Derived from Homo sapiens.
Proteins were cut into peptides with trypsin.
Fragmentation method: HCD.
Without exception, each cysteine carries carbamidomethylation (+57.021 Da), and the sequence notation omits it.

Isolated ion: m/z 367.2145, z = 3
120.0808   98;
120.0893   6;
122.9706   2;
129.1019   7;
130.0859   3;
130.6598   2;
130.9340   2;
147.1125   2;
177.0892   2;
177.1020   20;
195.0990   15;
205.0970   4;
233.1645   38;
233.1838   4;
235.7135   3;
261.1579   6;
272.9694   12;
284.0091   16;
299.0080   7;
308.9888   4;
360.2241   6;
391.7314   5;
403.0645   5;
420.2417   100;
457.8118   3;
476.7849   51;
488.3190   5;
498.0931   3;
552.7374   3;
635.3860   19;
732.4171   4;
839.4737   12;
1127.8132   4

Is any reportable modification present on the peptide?
No, there is none to report.

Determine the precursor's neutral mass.
That works out to 1098.622 Da: (m/z − 1.00728) × 3.

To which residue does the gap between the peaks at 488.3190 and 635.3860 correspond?
A difference of 147.0670 is observed; it matches phenylalanine (F), residue mass 147.0684.

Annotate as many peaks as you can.
147.1125 y1 +K; 360.2241 y3 +VN; 488.3190 y4 +K; 635.3860 y5 +F; 391.7314 y6++ +F; 476.7849 y8++ +LG; 261.1579 b2 +FL; 839.4737 b7; 420.2417 b7++; 129.1019 y1-H2O; 130.0859 y1-NH3; 233.1645 a2; 177.1020 int. GF-CO; 205.0970 int. GF; 120.0808 imm(F)

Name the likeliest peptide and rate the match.
1. FLGFFKVNK, 99%

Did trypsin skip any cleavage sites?
1, located after K6.